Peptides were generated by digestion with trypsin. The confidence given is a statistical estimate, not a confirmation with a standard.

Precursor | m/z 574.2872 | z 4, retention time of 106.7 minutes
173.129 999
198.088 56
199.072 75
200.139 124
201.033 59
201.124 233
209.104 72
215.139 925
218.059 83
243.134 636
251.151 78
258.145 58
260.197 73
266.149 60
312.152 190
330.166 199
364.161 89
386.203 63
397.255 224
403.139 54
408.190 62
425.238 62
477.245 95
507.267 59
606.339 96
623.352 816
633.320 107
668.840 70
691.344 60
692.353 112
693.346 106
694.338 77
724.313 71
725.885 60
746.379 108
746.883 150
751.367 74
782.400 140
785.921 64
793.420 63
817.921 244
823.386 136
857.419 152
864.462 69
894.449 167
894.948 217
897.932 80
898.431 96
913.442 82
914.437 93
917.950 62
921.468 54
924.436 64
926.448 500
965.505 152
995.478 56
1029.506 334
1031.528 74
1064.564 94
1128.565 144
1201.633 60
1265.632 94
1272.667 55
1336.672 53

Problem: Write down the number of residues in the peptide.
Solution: A total of 21 residues.

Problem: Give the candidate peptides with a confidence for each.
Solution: IESLGC[Carbamidomethyl]ANIAHVTASM[Oxidation]PEHLK (prob. 99%)

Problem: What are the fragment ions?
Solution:
m/z 173.13: internal SL-CO
m/z 215.14: a_2
m/z 623.35: y_5
m/z 243.13: b_2
m/z 926.45: y_17++
m/z 1029.51: b_10
m/z 817.92: y_15++
m/z 201.12: internal SL
m/z 397.26: y_3
m/z 894.95: y_17-CH4SO++ M+1
m/z 330.17: b_3
m/z 312.15: b_3-H2O
m/z 894.45: y_17-CH4SO++
m/z 857.42: y_7
m/z 965.51: y_9-CH4SO
m/z 1128.57: y_10
m/z 782.40: y_14++
m/z 633.32: b_12++
m/z 898.43: y_16++ M+1
m/z 477.25: internal PEHL
m/z 1265.63: b_12
m/z 364.16: internal PEH
m/z 218.06: internal GC[Carbamidomethyl]
m/z 897.93: y_16++
m/z 251.15: internal HL
m/z 260.20: y_2
m/z 209.10: internal AH
m/z 668.84: y_12++
m/z 864.46: y_8-CH4SO
m/z 785.92: y_15-CH4SO++
m/z 793.42: y_7-CH4SO
m/z 425.24: b_4-H2O
m/z 1201.63: y_11-CH4SO
m/z 258.15: internal SLG
m/z 1272.67: y_12-CH4SO
m/z 403.14: internal GC[Carbamidomethyl]AN
m/z 1336.67: y_12

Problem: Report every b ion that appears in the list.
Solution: b2, b3, b10 and b12.

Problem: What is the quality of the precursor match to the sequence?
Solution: The calculated value is m/z 574.2871, and the resulting error is +0.1 ppm.

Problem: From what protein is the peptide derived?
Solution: Phosphogluconate dehydratase (edd, P56111, Helicobacter pylori), residues 37 to 57.